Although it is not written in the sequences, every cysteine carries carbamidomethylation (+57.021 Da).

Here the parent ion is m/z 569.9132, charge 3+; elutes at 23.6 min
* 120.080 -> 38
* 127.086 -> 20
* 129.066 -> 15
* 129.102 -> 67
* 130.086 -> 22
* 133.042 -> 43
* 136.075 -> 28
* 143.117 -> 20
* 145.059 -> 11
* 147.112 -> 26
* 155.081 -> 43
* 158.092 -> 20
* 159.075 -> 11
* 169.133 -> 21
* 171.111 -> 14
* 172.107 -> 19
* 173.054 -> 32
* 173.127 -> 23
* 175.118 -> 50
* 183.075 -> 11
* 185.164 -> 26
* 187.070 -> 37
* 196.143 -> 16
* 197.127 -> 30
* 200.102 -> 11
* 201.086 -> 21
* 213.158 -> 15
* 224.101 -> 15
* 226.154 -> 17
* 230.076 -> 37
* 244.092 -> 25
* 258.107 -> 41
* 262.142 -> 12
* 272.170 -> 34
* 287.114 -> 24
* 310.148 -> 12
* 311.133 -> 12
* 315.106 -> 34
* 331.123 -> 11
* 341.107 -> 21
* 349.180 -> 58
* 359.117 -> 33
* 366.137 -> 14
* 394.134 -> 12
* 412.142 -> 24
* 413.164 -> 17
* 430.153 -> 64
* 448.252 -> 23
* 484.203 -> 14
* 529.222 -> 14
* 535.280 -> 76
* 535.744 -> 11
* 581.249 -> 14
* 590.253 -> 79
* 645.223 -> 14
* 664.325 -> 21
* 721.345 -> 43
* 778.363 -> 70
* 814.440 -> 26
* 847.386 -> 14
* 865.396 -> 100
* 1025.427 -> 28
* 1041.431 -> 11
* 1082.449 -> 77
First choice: DGGEAVPGCSGGESVSSR 99%
PTMs: only the fixed ones
Calculated mass: 1706.7166 Da
Explained intensity: 68%
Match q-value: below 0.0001
Residues the ladder does not order: D1-G2
Identified fragments:
  127.086 internal PG-CO
  133.042 C(cam) immonium
  143.117 internal AV-CO
  145.059 a2
  155.081 internal PG
  158.092 y1-NH3
  159.075 internal GE-CO
  169.133 internal VP-CO
  171.111 internal AV
  173.054 b2
  175.118 y1
  183.075 internal EA-H2O
  187.070 internal GE
  197.127 internal VP
  201.086 internal EA
  230.076 b3
  244.092 internal GGE
  258.107 internal GEA
  331.123 a4
  341.107 b4-H2O
  349.180 y3
  359.117 b4
  412.142 b5-H2O
  430.153 b5
  448.252 y4
  529.222 b6
  535.280 y5
  581.249 y12-H2O(2+)
  590.253 y12(2+)
  664.325 y6
  721.345 y7
  778.363 y8
  847.386 y9-H2O
  865.396 y9
  1025.427 y10
  1082.449 y11

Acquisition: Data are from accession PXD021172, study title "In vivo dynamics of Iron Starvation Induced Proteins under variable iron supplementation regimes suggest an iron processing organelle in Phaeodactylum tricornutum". Species: Phaeodactylum tricornutum. Sample conditions: material: cells. Digest: trypsin. Run on Q Exactive Plus.